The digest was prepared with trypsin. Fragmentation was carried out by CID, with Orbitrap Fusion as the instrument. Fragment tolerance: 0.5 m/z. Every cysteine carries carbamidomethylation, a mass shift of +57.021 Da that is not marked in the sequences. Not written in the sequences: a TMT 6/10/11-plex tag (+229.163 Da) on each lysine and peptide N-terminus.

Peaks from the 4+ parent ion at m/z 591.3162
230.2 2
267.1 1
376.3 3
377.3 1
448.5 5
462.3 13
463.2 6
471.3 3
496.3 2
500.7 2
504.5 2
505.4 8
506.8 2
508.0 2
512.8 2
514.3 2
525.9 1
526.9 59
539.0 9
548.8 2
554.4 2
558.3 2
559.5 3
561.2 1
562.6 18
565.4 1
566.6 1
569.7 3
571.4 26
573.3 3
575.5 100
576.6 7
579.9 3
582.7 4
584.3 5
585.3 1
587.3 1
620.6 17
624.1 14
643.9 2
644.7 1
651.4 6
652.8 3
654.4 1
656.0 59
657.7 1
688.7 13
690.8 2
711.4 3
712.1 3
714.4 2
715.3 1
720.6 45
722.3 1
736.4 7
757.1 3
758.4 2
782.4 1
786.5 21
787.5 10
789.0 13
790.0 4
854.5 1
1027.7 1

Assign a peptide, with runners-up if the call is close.
LGAIAMHEAYGRPDM(ox)QK
Est. probability: 0.99
Close rivals: none

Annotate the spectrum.
376.3 [y1]; 462.3 [b7^2]; 471.3 [b3]; 504.5 [y2]; 526.9 [b8^2]; 539.0 [y7^2]; 562.6 [b9^2]; 571.4 [b14^3]; 584.3 [b4]; 585.3 [b4 M+1]; 620.6 [y8^2 or b15^3]; 651.4 [y3]; 656.0 [y9^2]; 711.4 [y10-H2O^2]; 720.6 [y10^2]; 786.5 [b6]; 787.5 [b6 M+1]; 789.0 [y11^2]

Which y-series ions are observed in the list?
y1, y2, y3, y7, y9, y10 and y11.

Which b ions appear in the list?
b3, b4, b6, b7, b8, b9 and b14.

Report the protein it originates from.
FERM domain-containing protein (PAPYR_3103, A0ABQ8UT07), residues 115 to 131.

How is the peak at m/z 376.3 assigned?
The ion observed at m/z 376.3 is y1. It represents the last residue (K), charge 1+.